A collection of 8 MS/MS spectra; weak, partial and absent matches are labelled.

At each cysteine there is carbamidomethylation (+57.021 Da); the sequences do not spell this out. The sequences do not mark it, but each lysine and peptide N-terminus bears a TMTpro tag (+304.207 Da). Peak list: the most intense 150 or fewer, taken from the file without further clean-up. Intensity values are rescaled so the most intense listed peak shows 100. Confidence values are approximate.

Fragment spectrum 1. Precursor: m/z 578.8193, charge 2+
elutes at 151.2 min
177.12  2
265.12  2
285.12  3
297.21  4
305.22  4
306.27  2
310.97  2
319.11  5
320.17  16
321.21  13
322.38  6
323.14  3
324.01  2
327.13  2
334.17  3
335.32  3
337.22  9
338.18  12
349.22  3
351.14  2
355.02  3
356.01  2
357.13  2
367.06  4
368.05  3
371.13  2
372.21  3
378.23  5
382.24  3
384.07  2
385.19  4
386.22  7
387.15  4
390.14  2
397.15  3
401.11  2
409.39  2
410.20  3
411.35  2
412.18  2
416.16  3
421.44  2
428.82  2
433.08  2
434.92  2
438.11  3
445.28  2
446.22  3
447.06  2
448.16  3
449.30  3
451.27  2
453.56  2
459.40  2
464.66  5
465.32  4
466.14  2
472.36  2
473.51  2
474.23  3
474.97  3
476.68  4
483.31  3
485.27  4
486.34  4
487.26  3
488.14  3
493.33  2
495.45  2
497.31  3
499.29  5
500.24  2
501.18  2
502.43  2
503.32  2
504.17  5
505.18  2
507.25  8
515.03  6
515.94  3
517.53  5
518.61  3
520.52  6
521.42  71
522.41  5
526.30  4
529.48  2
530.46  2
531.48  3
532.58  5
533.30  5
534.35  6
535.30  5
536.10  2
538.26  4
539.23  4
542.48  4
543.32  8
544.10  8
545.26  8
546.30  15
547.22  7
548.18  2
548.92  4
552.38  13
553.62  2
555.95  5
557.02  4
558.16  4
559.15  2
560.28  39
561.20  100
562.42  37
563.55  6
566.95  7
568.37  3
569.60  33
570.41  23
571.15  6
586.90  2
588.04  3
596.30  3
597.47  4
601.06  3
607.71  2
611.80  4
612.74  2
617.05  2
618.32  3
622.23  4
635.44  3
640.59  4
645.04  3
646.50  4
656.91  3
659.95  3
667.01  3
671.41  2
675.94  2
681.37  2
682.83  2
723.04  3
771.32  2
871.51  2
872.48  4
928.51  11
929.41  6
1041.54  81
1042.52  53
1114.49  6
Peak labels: no assignments
Call: unknown
Precursor neutral mass: 1155.624 Da

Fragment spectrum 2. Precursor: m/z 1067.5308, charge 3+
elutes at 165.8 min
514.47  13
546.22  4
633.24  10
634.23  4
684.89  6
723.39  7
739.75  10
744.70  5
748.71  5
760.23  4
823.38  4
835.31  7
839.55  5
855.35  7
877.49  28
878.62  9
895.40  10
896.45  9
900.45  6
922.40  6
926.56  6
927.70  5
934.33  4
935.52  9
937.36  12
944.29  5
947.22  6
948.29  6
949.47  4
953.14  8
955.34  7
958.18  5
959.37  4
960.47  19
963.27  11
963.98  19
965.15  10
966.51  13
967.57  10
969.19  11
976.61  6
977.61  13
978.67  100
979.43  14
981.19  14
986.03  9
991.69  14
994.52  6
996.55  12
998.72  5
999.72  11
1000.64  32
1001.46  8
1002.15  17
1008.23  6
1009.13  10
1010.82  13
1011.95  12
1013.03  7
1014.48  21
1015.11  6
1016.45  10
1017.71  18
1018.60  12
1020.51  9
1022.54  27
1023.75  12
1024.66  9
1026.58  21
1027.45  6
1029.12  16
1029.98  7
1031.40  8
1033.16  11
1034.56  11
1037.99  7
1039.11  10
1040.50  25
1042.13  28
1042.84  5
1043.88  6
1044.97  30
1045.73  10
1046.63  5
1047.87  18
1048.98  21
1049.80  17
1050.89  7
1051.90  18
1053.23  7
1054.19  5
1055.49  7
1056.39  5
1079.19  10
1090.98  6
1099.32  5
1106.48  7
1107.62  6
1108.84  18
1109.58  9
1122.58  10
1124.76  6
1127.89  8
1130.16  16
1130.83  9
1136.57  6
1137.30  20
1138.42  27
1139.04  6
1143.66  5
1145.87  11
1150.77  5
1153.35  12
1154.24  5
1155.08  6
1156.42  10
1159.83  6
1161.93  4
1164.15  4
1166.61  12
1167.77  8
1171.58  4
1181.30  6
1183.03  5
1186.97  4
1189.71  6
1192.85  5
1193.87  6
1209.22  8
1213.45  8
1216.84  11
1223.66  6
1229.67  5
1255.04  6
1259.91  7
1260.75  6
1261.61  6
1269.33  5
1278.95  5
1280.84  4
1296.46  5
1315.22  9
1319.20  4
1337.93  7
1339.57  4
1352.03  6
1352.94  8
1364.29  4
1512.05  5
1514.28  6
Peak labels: no assignments
Call: none found
Precursor neutral mass: 3199.571 Da

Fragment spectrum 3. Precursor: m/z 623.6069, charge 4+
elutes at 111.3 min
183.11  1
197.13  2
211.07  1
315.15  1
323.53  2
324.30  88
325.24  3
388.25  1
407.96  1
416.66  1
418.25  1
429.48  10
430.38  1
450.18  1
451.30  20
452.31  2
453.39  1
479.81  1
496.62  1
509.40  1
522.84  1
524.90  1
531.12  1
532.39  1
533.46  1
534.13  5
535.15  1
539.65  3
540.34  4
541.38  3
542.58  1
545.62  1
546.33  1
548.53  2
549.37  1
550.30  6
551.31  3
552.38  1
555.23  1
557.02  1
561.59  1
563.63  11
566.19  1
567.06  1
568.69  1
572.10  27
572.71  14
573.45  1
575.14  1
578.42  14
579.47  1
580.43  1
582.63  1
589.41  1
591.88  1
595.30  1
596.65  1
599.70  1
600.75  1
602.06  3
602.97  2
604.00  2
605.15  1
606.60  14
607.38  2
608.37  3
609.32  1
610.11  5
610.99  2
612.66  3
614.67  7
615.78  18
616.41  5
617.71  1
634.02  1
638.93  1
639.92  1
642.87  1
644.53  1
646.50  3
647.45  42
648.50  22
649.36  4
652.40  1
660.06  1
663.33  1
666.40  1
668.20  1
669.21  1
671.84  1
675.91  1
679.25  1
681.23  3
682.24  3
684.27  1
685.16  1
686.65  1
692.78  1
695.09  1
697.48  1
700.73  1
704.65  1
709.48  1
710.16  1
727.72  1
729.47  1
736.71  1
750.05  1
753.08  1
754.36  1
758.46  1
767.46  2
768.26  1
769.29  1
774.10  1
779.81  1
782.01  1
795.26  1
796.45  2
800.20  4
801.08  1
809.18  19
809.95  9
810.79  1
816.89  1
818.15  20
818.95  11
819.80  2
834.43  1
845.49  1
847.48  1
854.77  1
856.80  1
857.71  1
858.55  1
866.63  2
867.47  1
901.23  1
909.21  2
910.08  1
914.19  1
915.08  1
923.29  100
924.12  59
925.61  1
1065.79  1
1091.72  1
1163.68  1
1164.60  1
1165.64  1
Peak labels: no assignments
Call: no reliable match
Precursor neutral mass: 2490.398 Da

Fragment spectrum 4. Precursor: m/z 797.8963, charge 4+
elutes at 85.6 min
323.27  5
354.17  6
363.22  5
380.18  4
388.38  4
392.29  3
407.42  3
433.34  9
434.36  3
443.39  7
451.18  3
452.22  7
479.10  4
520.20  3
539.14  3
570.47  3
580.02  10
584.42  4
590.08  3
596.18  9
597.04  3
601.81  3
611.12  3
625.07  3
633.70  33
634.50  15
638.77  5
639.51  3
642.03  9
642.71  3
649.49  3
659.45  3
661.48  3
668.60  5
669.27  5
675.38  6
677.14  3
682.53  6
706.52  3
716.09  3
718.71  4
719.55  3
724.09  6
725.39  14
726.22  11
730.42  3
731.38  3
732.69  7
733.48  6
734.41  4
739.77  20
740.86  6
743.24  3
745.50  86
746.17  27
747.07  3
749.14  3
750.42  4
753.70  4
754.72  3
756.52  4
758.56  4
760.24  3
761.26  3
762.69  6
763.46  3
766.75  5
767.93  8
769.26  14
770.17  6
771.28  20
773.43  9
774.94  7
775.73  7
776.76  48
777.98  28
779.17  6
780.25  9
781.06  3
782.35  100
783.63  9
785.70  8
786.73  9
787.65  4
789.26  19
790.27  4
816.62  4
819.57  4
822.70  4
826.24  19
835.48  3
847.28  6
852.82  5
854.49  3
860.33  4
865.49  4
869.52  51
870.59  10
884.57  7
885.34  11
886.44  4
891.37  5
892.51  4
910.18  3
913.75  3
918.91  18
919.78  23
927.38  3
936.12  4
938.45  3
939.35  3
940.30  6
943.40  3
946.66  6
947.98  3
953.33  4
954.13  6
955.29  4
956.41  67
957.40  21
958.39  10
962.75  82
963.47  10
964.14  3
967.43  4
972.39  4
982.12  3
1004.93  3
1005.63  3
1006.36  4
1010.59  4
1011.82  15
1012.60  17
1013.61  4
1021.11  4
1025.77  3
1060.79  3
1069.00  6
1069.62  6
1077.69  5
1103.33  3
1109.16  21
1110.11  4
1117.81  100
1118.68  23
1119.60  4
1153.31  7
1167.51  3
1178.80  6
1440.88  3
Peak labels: no assignments
Call: no reliable match
Precursor neutral mass: 3187.556 Da

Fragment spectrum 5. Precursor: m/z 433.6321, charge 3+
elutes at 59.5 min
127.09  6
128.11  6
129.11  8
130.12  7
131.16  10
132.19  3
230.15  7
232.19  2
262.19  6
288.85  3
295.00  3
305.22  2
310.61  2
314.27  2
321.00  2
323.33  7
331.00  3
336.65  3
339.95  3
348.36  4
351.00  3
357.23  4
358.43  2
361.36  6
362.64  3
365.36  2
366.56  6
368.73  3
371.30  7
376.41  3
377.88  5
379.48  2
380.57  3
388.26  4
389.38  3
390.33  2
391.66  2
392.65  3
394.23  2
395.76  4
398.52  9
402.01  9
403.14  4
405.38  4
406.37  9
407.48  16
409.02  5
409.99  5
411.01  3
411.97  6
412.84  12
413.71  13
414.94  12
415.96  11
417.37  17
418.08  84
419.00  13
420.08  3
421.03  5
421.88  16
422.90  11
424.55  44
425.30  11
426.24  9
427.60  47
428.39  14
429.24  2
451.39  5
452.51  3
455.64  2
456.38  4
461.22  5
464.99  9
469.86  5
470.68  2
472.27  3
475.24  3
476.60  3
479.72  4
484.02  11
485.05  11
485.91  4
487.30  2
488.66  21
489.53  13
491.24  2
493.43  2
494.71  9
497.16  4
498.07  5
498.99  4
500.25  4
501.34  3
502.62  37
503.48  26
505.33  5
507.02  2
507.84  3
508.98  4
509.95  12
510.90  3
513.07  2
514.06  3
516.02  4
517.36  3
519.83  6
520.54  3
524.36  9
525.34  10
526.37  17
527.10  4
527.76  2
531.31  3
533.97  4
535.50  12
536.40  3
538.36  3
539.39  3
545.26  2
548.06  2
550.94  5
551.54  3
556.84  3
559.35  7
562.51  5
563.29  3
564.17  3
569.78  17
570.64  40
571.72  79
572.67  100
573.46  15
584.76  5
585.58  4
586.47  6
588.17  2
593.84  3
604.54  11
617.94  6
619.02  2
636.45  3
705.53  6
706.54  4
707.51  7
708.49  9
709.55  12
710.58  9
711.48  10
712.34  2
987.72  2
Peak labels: no assignments
Call: no reliable match
Precursor neutral mass: 1297.874 Da

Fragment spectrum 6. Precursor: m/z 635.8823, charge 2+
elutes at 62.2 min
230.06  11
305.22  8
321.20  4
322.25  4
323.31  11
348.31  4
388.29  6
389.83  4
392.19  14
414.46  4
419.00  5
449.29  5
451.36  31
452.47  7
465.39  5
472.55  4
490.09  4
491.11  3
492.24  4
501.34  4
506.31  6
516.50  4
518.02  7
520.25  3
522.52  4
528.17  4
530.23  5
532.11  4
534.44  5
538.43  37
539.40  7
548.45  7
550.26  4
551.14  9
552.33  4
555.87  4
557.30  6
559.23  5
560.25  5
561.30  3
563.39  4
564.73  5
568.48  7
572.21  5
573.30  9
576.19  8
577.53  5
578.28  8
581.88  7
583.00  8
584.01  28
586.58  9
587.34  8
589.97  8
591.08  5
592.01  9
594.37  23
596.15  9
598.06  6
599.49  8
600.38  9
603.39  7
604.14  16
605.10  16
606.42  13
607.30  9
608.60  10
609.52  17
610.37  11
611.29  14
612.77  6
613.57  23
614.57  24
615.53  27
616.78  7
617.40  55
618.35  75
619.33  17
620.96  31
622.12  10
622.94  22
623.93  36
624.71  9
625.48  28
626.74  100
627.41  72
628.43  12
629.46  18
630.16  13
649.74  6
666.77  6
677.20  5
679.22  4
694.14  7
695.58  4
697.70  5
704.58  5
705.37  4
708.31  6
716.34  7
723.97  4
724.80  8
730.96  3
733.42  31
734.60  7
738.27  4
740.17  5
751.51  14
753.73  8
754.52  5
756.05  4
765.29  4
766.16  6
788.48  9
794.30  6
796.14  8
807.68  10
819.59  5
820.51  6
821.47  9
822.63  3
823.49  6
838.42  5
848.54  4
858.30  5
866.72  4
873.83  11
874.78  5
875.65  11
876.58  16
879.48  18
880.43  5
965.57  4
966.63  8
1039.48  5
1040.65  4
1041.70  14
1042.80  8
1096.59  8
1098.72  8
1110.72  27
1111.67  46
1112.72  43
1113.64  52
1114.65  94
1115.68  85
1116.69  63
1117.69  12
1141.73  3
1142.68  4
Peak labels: no assignments
Call: none found
Precursor neutral mass: 1269.750 Da

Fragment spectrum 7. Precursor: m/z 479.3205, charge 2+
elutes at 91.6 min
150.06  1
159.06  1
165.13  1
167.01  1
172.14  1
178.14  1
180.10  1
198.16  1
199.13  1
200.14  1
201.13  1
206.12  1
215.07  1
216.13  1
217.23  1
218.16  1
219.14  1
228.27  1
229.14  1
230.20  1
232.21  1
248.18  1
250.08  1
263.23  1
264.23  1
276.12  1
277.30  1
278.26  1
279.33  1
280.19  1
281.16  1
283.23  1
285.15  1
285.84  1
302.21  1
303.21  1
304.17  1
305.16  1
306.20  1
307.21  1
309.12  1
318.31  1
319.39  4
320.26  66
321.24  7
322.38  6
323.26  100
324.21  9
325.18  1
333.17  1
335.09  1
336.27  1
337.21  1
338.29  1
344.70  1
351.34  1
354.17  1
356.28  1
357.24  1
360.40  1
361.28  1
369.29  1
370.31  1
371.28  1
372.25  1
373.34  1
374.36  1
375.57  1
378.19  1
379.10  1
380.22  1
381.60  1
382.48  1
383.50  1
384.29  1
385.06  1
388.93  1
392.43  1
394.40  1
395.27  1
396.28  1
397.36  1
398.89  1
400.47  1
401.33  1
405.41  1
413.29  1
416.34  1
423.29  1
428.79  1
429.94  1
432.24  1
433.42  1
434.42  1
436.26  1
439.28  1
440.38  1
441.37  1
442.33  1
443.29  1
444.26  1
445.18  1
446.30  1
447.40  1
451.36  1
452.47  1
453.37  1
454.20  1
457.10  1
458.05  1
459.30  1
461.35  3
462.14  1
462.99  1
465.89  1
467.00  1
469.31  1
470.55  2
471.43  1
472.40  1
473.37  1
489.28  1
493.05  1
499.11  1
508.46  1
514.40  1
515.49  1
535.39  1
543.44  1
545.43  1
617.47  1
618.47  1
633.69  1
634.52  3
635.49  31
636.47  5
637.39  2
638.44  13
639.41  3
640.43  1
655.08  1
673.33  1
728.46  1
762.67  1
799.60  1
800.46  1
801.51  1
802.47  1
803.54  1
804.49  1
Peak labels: no assignments
Call: unidentified
Precursor neutral mass: 956.626 Da

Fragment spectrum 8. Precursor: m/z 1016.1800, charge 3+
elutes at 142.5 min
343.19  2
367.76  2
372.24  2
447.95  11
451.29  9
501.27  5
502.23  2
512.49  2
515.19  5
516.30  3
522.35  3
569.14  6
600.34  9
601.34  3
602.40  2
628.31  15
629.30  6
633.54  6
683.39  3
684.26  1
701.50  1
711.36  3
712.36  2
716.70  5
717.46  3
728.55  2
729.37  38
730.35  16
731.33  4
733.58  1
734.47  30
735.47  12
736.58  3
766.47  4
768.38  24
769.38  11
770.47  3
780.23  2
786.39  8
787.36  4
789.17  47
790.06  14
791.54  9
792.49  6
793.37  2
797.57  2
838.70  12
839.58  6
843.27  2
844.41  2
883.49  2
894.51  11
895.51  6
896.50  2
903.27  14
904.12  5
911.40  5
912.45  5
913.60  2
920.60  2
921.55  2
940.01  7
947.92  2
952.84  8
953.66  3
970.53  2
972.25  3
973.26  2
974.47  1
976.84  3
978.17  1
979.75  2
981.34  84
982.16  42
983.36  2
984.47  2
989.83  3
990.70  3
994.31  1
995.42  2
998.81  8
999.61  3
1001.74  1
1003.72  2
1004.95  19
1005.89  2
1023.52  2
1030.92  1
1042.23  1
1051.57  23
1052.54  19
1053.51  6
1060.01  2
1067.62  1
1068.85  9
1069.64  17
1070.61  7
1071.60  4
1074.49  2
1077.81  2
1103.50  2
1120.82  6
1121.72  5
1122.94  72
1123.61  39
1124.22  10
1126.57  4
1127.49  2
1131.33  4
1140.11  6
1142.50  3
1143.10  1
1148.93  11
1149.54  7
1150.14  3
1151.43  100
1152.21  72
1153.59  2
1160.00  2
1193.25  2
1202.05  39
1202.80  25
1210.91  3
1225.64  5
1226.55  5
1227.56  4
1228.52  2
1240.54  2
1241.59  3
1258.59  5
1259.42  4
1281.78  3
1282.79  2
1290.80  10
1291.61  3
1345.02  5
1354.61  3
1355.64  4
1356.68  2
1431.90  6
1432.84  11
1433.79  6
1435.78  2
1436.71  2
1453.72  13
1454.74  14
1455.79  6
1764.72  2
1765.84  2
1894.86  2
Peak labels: no assignments
Call: unknown
Precursor neutral mass: 3045.518 Da

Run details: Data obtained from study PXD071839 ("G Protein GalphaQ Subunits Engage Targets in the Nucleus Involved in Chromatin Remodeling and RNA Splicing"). Derived from Homo sapiens. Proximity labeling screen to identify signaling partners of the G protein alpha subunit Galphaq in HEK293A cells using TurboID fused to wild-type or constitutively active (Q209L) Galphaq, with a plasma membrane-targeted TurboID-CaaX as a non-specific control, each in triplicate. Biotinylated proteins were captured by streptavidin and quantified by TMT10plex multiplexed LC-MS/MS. Biotin labeling (500 µM, 1 h), streptavidin pulldown, on-bead trypsin digestion, TMT10plex labeling, high-pH reversed-phase fractionation into 8 fractions; nano-LC C18 on Orbitrap Fusion with multinotch SPS-MS3; Proteome Discoverer 2.4. Proteins were cut into peptides with trypsin. These are CID spectra acquired on Orbitrap Fusion. Fragment masses are of low resolution, good to about 0.5 m/z.